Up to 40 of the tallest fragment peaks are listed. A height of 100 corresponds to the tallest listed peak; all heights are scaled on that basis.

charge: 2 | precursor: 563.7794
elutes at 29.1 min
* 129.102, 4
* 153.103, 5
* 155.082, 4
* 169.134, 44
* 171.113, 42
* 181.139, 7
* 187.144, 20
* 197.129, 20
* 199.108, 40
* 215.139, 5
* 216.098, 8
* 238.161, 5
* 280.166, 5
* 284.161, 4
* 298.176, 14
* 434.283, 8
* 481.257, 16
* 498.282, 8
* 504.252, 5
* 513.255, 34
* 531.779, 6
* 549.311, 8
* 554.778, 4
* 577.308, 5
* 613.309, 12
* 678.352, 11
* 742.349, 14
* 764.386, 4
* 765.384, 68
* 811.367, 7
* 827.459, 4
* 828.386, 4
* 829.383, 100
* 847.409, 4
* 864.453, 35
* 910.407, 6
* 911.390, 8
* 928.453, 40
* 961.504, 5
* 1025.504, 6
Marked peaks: 169.134 (int(PV-CO)), 171.113 (a2), 181.139 (y1), 197.129 (int(PV)), 199.108 (b2), 238.161 (y2), 280.166 (b3-H2O), 284.161 (int(PVS)), 298.176 (b3), 434.283 (y4-CH4SO), 481.257 (y4-NH3), 498.282 (y4), 504.252 (y9-H2O²⁺), 513.255 (y9²⁺), 531.779 (prec-CH4SO²⁺), 549.311 (y5-CH4SO), 554.778 (prec-H2O²⁺), 613.309 (y5), 678.352 (y6-CH4SO), 742.349 (y6), 765.384 (y7-CH4SO), 811.367 (y7-H2O), 829.383 (y7), 864.453 (y8-CH4SO), 928.453 (y8), 961.504 (y9-CH4SO), 1025.504 (y9)
Peptide call: TPVSEDM(ox)LGR(+6)
P(correct): 99%
Calculated monoisotopic mass: 1125.5432 Da; Precursor mass error: +1.0 ppm; Explained intensity: 87%; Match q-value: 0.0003; Observed mass: 1125.544 Da

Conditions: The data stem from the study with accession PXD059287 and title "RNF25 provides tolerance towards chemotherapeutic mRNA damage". This one is from Homo sapiens. Sample conditions: strain: HAP1; material: cells; dose: 5 µM; time: 4 hours; extract: diGly (ubiquitin remnant) peptide enrichment. Protease: trypsin. Tandem mass spectra were obtained on Q Exactive Plus by means of HCD fragmentation.